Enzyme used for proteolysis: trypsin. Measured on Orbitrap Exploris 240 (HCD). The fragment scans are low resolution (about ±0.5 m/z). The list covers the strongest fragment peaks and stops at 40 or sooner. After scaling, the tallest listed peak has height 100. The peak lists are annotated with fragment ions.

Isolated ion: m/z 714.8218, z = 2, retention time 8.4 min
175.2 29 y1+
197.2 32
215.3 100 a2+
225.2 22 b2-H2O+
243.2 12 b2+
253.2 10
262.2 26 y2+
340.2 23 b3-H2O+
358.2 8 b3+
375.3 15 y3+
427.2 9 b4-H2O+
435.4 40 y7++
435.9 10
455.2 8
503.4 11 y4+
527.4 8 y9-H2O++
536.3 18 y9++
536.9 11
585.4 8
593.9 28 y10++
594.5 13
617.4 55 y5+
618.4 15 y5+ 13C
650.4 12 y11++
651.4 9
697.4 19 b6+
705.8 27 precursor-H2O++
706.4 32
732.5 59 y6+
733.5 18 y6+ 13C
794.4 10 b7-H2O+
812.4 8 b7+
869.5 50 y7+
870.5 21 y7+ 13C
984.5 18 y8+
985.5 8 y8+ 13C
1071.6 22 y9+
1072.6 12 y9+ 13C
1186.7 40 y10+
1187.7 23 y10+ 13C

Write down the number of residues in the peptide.
It contains 12 residues.

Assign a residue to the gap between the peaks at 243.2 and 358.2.
Observed difference: 115.0. Matching residue: aspartate (D). Residue mass: 115.0.

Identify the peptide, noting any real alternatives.
1) EIDSDHDNQLSR: 0.99

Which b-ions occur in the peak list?
b2, b3, b6 and b7.

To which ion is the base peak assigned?
mz=215.3; ion=a2+; description=the first 2 residues (EI), charge 1+, minus CO

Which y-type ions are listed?
y1, y2, y3, y4, y5, y6, y7, y8, y9, y10 and y11.

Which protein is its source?
peptidylprolyl isomerase (LOC413785, A0A7M7L612), residues 157 to 168.